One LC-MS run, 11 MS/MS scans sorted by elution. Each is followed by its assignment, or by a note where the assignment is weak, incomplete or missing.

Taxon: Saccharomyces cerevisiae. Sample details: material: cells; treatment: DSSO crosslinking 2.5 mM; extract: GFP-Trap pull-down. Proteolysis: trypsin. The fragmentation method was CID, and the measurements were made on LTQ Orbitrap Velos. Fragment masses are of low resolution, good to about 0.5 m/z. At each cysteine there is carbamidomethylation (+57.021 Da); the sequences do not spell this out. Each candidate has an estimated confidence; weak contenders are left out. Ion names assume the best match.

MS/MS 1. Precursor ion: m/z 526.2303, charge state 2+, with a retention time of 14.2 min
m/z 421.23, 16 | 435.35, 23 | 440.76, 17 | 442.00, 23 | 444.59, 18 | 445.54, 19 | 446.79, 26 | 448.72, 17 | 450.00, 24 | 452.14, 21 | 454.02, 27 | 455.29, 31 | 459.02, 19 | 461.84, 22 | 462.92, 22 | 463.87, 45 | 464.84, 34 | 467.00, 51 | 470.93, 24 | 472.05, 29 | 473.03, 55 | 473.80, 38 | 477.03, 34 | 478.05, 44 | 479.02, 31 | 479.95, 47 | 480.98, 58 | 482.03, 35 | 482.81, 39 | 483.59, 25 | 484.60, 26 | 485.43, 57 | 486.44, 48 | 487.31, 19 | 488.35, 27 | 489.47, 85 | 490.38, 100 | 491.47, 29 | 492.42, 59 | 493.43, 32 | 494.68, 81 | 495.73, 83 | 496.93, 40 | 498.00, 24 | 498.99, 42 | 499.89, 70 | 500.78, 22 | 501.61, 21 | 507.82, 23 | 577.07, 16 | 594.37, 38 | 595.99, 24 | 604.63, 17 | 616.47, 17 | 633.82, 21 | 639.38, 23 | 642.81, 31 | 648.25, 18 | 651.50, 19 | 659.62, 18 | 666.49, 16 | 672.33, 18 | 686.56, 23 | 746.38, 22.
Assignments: no ion series assigned
Candidates: no peptide assigned
Measured neutral mass: 1050.446 Da

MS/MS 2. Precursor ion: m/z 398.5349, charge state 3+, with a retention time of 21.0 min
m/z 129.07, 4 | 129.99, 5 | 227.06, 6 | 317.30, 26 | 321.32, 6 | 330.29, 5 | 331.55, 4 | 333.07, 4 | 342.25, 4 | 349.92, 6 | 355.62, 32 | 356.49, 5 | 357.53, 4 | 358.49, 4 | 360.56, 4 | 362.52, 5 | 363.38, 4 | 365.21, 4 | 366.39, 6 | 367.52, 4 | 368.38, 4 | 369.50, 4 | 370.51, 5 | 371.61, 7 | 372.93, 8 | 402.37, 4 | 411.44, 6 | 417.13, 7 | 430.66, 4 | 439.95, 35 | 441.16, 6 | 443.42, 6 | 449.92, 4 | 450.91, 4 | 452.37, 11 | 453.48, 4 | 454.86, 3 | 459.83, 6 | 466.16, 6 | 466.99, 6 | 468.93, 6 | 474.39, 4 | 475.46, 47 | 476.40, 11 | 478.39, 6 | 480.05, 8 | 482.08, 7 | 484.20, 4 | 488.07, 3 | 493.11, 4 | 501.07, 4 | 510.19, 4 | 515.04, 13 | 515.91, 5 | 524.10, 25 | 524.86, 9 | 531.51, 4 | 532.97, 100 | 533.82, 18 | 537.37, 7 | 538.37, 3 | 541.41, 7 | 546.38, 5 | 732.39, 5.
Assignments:
  317.30 y9^3+
  355.62 y10^3+
  372.93 b4
  439.95 y8^2+
  475.46 y9^2+
  480.05 y4
  515.04 b10-18^2+
  532.97 y10^2+
Candidates:
* (+42.01)-SDAGRKGFGEK (0.99)
Measured neutral mass: 1192.583 Da
Residues the ladder does not order: R5-G7, F8-K11

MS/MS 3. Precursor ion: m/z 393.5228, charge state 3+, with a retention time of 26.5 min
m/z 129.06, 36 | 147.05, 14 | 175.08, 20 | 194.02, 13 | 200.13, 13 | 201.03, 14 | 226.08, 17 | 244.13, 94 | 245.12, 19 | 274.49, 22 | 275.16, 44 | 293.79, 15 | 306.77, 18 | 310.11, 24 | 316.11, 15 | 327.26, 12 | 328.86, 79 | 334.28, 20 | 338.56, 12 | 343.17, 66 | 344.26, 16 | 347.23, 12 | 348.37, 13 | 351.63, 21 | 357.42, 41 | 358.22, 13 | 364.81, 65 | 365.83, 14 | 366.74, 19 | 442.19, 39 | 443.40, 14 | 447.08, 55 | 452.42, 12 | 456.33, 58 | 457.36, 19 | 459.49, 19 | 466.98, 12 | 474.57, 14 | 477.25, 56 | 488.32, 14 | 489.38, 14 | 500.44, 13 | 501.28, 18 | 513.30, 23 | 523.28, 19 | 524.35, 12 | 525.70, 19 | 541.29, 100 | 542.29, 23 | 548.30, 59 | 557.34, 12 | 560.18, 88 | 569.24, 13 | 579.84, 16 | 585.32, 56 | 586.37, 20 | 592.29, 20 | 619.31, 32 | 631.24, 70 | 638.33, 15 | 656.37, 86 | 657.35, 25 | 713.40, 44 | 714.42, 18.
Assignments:
  147.05 y1
  310.11 b6^2+
  459.49 y4
  619.31 b6
Candidates:
* ESGESETVVNK (0.65)
Measured neutral mass: 1177.547 Da

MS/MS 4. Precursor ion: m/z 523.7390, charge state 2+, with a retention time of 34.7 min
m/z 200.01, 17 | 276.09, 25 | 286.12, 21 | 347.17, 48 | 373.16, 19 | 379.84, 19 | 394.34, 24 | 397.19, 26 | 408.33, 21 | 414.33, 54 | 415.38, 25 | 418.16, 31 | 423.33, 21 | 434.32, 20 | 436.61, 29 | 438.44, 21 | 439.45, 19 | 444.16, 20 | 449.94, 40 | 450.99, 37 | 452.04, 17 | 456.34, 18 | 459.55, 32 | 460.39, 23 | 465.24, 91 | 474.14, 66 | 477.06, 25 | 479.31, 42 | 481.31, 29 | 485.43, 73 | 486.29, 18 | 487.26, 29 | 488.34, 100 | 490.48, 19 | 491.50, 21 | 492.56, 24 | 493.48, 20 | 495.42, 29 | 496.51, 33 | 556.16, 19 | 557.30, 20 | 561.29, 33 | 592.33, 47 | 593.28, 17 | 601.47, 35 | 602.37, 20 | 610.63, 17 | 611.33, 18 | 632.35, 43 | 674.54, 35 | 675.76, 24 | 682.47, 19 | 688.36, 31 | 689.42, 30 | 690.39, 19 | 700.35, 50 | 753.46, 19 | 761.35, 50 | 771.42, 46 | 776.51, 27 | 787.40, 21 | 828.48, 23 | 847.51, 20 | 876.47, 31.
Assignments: no ion series assigned
Candidates: no confident match
Measured neutral mass: 1045.463 Da

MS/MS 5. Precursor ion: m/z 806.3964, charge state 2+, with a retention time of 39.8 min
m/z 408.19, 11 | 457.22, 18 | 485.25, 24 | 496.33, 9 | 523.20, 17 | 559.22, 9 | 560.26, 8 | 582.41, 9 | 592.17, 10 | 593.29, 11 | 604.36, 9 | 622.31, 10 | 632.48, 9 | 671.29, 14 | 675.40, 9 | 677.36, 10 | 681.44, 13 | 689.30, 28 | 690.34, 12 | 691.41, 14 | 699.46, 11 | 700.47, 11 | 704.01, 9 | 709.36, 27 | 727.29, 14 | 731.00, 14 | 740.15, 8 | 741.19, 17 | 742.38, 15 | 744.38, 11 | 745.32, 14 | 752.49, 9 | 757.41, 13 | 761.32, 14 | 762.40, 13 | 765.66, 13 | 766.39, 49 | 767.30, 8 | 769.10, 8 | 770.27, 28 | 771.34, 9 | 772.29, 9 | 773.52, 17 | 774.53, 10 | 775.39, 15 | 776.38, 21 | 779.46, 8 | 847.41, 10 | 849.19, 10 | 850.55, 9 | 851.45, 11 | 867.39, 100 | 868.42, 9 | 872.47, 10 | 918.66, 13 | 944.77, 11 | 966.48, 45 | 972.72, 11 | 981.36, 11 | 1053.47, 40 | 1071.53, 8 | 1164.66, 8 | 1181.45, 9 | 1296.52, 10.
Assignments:
  408.19 y3
  523.20 y4
  559.22 b5
  622.31 y5
  699.46 y13^2+
  709.36 y6
  727.29 b7-18
  745.32 b7
  766.39 y7
  767.30 y7 isotope
  867.39 y8
  868.42 y8 isotope
  966.48 y9
  1053.47 y10
  1071.53 b11-18
  1164.66 y11-17
  1181.45 y11
  1296.52 y12
Candidates:
* LTTDQSVTGSVDFNK (0.99)
Measured neutral mass: 1610.778 Da
Residues the ladder does not order: L1-T2, F13-K15

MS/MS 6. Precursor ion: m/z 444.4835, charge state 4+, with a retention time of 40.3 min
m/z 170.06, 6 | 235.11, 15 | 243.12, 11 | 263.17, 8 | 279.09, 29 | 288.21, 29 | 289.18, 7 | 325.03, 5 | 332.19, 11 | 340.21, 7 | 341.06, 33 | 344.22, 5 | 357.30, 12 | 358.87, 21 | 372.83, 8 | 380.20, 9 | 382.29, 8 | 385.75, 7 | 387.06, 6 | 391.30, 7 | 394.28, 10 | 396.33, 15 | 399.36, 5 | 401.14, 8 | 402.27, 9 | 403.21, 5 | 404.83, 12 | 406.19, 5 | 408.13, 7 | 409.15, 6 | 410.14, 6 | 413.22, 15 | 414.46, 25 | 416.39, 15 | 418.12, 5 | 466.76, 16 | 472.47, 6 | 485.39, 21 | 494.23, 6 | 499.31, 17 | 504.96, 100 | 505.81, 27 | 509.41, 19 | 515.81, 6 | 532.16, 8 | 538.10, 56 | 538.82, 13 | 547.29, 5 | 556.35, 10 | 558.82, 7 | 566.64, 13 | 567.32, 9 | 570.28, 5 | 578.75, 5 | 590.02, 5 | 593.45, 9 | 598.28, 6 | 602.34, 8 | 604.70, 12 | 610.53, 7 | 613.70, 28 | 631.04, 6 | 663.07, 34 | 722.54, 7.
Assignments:
  235.11 a2
  263.17 b2
  288.21 y2
  332.19 y5^2+
  396.33 y6^2+
  466.76 y11^3+
  504.96 y12^3+
  509.41 y8^2+
  538.10 y13^3+
  631.04 y10^2+
  663.07 y5
Candidates:
* YVDHDQIIKPYDLR (0.95)
Measured neutral mass: 1773.905 Da
Residues the ladder does not order: D5-Q6, P10-D12, L13-R14

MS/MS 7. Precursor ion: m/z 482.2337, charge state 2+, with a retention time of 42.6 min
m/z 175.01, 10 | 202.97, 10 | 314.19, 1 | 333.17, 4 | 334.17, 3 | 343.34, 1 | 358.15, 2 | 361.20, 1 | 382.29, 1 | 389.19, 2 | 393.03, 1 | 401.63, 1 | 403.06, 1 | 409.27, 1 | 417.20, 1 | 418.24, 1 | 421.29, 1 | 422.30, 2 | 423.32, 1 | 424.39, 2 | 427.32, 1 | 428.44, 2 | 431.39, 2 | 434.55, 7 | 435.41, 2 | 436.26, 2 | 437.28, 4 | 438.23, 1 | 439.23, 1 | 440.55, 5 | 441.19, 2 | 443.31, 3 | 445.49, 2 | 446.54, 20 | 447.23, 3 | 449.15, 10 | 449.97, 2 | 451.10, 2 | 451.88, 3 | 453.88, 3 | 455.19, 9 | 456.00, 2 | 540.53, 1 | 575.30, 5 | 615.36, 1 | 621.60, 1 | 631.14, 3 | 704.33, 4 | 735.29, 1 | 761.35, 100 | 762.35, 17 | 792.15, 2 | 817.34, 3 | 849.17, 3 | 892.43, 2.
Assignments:
  175.01 a2
  202.97 b2
  333.17 y2
  446.54 y7^2+
  575.30 y4
  631.14 b6
  704.33 y5
  761.35 y6
  762.35 y6 isotope
  817.34 b7
  892.43 y7
Candidates:
* AMGEEIWK (0.99)
Measured neutral mass: 962.453 Da
Residues the ladder does not order: E5-I6

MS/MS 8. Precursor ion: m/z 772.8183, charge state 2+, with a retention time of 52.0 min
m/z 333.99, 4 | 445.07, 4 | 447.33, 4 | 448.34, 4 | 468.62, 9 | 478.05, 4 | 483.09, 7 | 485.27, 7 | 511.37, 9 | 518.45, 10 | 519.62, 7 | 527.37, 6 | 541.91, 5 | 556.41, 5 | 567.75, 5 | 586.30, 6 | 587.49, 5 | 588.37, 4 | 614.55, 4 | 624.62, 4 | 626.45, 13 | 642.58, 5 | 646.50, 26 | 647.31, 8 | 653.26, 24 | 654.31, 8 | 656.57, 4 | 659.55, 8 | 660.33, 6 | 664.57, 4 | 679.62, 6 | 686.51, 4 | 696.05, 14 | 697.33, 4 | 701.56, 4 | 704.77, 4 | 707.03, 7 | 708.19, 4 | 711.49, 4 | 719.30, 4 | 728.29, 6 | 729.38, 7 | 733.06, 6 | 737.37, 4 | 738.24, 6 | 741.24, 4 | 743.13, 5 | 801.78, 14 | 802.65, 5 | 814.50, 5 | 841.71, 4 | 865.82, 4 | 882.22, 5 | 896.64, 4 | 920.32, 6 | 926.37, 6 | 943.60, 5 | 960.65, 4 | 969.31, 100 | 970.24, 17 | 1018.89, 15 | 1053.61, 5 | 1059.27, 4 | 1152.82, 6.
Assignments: no ion series assigned
Candidates: no peptide assigned
Measured neutral mass: 1543.622 Da

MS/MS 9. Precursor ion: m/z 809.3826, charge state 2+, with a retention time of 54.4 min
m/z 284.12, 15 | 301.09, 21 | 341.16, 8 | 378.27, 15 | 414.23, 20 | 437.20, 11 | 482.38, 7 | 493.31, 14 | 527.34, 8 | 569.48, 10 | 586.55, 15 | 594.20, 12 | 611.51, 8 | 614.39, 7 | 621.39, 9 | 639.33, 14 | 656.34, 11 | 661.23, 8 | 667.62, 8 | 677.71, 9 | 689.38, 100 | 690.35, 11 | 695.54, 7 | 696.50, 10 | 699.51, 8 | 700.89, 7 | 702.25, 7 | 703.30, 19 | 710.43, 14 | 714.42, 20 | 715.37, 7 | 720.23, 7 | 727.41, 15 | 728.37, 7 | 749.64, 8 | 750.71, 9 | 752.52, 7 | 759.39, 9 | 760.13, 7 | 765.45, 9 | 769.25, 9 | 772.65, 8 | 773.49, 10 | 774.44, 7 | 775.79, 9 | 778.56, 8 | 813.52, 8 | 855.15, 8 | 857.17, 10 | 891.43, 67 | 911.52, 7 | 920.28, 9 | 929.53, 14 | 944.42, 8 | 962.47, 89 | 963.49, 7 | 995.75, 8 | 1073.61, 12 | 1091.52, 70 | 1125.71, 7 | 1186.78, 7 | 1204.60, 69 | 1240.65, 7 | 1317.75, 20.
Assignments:
  284.12 b2-17
  301.09 b2
  378.27 y3
  414.23 b3
  493.31 y4
  527.34 b4
  639.33 b5-17
  656.34 b5
  689.38 y6
  690.35 y6 isotope
  699.51 a6
  710.43 b6-17
  727.41 b6
  728.37 b6 isotope
  891.43 y8
  911.52 b8-18
  929.53 b8
  944.42 y9-18
  962.47 y9
  963.49 y9 isotope
  1091.52 y10
  1125.71 b10
  1204.60 y11
  1240.65 b11
  1317.75 y12
Candidates:
* WNILEASDPVDACK (0.99)
Measured neutral mass: 1616.751 Da
Residues the ladder does not order: W1-N2, S7-D8, P9-V10, A12-K14

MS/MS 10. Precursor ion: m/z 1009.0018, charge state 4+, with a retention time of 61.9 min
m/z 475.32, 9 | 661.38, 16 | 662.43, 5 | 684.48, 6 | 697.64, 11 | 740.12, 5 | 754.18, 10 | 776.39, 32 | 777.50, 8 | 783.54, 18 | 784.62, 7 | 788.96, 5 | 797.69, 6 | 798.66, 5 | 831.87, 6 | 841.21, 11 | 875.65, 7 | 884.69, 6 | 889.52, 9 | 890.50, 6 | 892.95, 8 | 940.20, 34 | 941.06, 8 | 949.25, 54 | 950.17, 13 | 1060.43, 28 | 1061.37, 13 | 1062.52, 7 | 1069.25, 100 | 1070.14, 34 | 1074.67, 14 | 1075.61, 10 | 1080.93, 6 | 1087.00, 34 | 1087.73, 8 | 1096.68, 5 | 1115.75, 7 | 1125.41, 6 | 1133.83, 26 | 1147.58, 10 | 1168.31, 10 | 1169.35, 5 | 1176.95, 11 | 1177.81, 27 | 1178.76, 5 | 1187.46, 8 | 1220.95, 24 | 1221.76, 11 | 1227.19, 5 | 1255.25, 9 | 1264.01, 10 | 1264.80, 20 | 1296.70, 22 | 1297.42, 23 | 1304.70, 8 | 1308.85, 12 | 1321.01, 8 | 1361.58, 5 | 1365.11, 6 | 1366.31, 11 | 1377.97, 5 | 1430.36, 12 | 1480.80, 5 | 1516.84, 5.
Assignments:
  475.32 y4
  661.38 y6
  662.43 y6 isotope
  697.64 b13^2+
  754.18 b14^2+
  776.39 y7
  777.50 y7 isotope
  783.54 b7
  784.62 b7 isotope
  797.69 b15^2+
  841.21 b16^2+
  884.69 b17^2+
  889.52 y8
  890.50 y8 isotope
  940.20 b18-18^2+
  949.25 b18^2+
  1069.25 y19^2+
  1074.67 y10
  1075.61 y10 isotope
  1133.83 y20^2+
  1147.58 b22^2+
  1168.31 y21-18^2+
  1176.95 y21^2+
  1220.95 y22^2+
  1227.19 b23^2+
  1255.25 y23-18^2+
  1264.01 y23^2+
  1304.70 y12
  1308.85 b24^2+
  1321.01 y24^2+
  1365.11 b25^2+
Candidates:
* VKSEEPIPADTIILSSSEPEGLCYIETANLDGETNLK (0.90)
Measured neutral mass: 4031.978 Da
Residues the ladder does not order: V1-I7, P8-I13, P19-L22, E26-T27, A28-N29, G32-E33, T34-K37

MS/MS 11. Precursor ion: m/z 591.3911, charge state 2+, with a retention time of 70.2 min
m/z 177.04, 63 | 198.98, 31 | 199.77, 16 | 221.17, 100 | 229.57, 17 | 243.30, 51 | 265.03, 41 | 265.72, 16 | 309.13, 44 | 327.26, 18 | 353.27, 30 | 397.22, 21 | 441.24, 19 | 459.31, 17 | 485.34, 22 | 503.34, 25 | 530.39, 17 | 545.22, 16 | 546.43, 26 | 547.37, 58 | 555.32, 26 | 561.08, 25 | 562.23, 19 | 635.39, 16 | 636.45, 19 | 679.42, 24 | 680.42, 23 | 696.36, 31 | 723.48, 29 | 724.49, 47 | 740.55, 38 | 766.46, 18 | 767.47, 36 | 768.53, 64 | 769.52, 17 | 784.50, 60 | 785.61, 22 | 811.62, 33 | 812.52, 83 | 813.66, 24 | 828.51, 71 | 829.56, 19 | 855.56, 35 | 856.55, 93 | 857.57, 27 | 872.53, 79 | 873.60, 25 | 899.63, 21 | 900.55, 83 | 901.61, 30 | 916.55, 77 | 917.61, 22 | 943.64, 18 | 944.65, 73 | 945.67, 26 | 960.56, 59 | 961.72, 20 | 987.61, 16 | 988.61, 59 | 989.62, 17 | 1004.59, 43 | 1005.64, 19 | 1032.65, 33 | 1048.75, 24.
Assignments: no ion series assigned
Candidates: unidentified
Measured neutral mass: 1180.768 Da